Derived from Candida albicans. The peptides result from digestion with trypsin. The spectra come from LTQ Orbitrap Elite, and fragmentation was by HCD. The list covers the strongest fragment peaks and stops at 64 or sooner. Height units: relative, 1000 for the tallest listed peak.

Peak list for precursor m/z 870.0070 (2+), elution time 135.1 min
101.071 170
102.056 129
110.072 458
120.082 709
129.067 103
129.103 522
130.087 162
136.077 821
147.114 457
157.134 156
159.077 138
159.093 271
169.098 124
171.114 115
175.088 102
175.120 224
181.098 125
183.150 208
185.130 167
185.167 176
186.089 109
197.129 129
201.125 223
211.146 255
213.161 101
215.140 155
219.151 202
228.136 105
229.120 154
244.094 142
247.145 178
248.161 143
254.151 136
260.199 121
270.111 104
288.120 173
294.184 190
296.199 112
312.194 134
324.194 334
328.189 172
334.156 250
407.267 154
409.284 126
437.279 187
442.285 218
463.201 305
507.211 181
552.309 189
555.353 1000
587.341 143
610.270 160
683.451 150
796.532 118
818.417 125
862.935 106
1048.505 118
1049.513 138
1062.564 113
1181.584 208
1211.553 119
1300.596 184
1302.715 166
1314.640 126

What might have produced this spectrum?
(pyro)-QIVIDYDIIKPPITK (99%)

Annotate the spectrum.
555.353 y5+, 136.077 imm. Y, 129.103 y1-H2O+, 147.114 y1+, 324.194 b3+, 294.184 int PIT-H2O, 552.309 b5+, 437.279 b4+, 507.211 int IDYD, 328.189 int VID, 101.071 imm. Q, 130.087 y1-NH3+, 683.451 y6+, 248.161 y2+, 312.194 int PIT, 197.129 a2+, 409.284 a4+, 796.532 y7+, 296.199 a3+